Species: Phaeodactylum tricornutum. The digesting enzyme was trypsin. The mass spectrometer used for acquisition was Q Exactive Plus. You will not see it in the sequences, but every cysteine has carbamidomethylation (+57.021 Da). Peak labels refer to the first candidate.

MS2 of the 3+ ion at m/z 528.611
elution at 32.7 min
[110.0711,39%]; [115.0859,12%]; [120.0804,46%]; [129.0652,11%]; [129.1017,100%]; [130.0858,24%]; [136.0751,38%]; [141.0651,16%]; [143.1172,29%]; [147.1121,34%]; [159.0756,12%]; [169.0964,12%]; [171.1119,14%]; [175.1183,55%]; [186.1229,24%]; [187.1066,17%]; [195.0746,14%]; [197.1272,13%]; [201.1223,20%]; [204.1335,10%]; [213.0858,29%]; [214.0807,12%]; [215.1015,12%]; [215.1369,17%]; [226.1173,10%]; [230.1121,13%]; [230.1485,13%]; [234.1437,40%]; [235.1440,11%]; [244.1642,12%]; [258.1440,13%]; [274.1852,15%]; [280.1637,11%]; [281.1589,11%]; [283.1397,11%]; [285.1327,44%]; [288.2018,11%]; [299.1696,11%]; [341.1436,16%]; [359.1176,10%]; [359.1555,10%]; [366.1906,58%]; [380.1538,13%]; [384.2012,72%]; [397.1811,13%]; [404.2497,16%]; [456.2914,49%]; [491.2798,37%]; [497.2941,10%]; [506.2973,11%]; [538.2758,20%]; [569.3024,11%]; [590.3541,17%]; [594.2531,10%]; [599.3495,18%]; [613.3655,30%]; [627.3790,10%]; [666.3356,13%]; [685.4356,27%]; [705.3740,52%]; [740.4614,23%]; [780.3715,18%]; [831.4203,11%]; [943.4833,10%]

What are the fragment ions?
y1 (147.1121), y2 (234.1437), y4 (404.2497), y5 (491.2798), y6 (590.3541), y7 (705.3740), b2 (285.1327), b3 (384.2012), b5 (538.2758), b6 (666.3356), b7 (780.3715), y1-H2O (129.1017), y1-NH3 (130.0858), b3-H2O (366.1906), internal-SGI (258.1440), internal-PGQ (283.1397), internal-DVSG (359.1555), internal-PGQN (397.1811), Imm-H (110.0711), Imm-F (120.0804)

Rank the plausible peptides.
1) HFVPGQNVDVSGISK [0.99]